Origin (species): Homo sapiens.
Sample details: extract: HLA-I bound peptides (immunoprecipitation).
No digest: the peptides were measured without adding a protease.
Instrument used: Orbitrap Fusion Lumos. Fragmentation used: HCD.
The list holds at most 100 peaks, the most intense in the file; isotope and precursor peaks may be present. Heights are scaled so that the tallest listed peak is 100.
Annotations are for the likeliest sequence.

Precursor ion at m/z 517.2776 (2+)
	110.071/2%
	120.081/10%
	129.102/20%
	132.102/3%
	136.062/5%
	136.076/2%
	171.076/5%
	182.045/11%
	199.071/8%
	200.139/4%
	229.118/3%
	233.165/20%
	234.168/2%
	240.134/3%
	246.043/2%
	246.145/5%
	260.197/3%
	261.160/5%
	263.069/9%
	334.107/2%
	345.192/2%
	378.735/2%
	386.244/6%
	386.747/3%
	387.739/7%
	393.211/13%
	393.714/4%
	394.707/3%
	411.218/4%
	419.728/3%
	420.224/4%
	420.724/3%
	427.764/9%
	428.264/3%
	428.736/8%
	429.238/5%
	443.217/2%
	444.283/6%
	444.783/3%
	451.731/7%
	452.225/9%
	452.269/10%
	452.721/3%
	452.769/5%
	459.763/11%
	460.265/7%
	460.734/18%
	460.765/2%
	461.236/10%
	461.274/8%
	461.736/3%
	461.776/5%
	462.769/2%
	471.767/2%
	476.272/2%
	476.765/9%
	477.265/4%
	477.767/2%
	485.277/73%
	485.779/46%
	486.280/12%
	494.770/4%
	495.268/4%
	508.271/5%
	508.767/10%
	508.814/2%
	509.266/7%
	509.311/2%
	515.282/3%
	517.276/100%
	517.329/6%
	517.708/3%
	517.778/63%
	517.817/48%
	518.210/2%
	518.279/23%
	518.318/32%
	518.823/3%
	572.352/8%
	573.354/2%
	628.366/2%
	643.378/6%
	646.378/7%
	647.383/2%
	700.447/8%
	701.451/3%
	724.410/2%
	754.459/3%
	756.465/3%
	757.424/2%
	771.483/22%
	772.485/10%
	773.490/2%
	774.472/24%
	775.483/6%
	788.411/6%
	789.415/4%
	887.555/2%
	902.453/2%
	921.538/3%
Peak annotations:
mz,ion
132.102,y1
246.145,y2
572.352,y5
700.447,y6
771.483,y7
386.244,y7(2+)
459.763,y8(2+)
263.069,b2
334.107,b3
788.411,b7
394.707,b7(2+)
902.453,b8
451.731,b8(2+)
229.118,y2-NH3
754.459,y7-NH3
427.764,y8-CH4SO(2+)
199.071,b2-CH4SO
724.410,b7-CH4SO
443.217,b8-NH3(2+)
485.277,parent-CH4SO(2+)
508.271,parent-H2O(2+)
508.767,parent-NH3(2+)
517.276,parent(2+)
386.747,y7(2+) 13C
428.264,y8-CH4SO(2+) 13C
460.265,y8(2+) 13C
460.765,y8(2+) 13C2
485.779,parent-CH4SO(2+) 13C
486.280,parent-CH4SO(2+) 13C2
509.266,parent-NH3(2+) 13C
517.778,parent(2+) 13C
518.279,parent(2+) 13C2
573.354,y5 13C
701.451,y6 13C
772.485,y7 13C
773.490,y7 13C2
789.415,b7 13C
Match: DM[+15.9949]AKRVANL
Posterior probability: 0.99
PTMs: oxidation on M2; Calculated mass: 1032.5386 Da; Mass error: +2.0 ppm; Share of listed intensity explained: 54%; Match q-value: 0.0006; Source protein: Nuclear pore complex protein Nup98-Nup96 (NUP98, P52948); Precursor neutral mass: 1032.541 Da; Residues whose order the peaks leave open: R5-A7